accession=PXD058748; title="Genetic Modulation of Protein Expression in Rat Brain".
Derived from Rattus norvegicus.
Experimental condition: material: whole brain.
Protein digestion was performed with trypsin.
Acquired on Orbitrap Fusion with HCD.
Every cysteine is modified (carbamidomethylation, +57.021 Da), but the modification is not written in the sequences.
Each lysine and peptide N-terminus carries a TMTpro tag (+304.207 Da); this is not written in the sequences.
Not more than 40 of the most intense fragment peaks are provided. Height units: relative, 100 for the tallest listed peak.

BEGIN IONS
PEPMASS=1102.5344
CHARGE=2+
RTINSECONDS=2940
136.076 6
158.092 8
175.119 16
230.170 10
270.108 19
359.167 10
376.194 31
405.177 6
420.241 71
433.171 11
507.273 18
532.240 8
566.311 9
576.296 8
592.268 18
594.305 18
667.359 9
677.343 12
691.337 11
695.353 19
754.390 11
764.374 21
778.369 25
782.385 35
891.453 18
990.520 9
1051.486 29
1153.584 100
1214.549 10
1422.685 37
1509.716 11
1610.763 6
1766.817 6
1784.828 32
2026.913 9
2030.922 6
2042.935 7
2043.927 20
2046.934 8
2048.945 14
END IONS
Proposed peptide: DSSTSPGDYVLSVSENSR
Match confidence: 0.99
Lower-ranked matches: none
Mods: only the fixed ones; Formula: C85[13C]7H147N23[15N]2O37; Calculated monoisotopic mass: 2203.0565 Da; Precursor mass error: -1.0 ppm; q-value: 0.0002; Protein: Adapter molecule crk (Crk, Q63768); Position in protein: 39-56; Precursor neutral mass: 2203.054 Da; Residues whose order the peaks leave open: P6-D8, S14-E15, N16-S17
What each peak is:
  175.12 y(1)
  376.19 y(3)
  592.27 y(5)
  691.34 y(6)
  778.37 y(7)
  891.45 y(8)
  990.52 y(9)
  1153.58 y(10)
  1422.69 y(13)
  1509.72 y(14)
  1610.76 y(15)
  1784.83 y(17)
  420.24 b(1)
  507.27 b(2)
  594.31 b(3)
  695.35 b(4)
  782.39 b(5)
  1051.49 b(8)
  1214.55 b(9)
  158.09 y(1)-NH3
  359.17 y(3)-NH3
  1766.82 y(17)-H2O
  576.30 b(3)-H2O
  677.34 b(4)-H2O
  764.37 b(5)-H2O
  566.31 a(3)
  667.36 a(4)
  754.39 a(5)
  270.11 int. PGD
  433.17 int. PGDY
  532.24 int. PGDYV
  136.08 Y immonium